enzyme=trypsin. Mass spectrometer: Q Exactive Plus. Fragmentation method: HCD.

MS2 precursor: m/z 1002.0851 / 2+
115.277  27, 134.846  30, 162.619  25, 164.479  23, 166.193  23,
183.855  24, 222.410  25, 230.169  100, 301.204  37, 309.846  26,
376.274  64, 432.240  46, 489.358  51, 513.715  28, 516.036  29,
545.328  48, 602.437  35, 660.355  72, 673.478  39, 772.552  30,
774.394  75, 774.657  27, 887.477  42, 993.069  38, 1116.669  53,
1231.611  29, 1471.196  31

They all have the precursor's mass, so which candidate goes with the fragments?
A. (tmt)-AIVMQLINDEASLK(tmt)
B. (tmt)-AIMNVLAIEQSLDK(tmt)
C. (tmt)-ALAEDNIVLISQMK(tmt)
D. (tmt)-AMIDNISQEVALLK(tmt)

Answer: D ((tmt)-AMIDNISQEVALLK(tmt)). Looking at matched b and y ions, we get 3 for A, 3 for B, 2 for C and 13 for D.

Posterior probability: 99%
Peak annotations:
y1 +K(tmt) 376.27
y2 +L 489.36
y3 +L 602.44
y4 +A 673.48
y5 +V 772.55
y8 +SQE 1116.67
b1 +(tmt)-A 301.20
b2 +M 432.24
b3 +I 545.33
b4 +D 660.36
b5 +N 774.39
b6 +I 887.48
b9 +SQE 1231.61
p-18^2 993.07
tag ion 230.17